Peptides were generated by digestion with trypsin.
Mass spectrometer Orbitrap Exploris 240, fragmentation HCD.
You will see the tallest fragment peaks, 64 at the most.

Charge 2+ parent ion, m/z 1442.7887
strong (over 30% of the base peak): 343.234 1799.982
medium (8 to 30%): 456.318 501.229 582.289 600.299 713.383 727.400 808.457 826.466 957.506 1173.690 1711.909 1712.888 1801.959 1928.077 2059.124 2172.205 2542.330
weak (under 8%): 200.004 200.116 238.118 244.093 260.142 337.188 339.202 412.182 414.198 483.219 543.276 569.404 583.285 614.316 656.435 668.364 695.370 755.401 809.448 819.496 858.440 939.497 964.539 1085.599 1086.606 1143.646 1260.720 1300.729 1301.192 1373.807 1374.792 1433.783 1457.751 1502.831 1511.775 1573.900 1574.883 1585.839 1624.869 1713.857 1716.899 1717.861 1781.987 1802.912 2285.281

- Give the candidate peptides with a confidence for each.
  * AVDQSVLLMKPEAELSPASVYSLLPVK | 99%

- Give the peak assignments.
  - y3, 343.234
- y4, 456.318
- y5, 569.404
- y6, 656.435
- y7, 819.496
- y11, 1173.690
- y12, 1260.720
- y13, 1373.807
- y14, 1502.831
- y15, 1573.900
- y17, 1799.982
- y18, 1928.077
- y18++, 964.539
- y19, 2059.124
- y20, 2172.205
- y20++, 1086.606
- y21, 2285.281
- b4, 414.198
- b5, 501.229
- b6, 600.299
- b7, 713.383
- b8, 826.466
- b9, 957.506
- b10, 1085.599
- b14, 1511.775
- b15, 1624.869
- b16, 1711.909
- b24, 2542.330
- y17-H2O, 1781.987
- b5-H2O, 483.219
- b6-H2O, 582.289
- b7-H2O, 695.370
- b8-H2O, 808.457
- b8-NH3, 809.448
- b9-H2O, 939.497
- prec-H2O++, 1433.783
- int. DQ, 244.093
- int. MK, 260.142

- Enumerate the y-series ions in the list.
  y3, y4, y5, y6, y7, y11, y12, y13, y14, y15, y17, y18, y19, y20 and y21.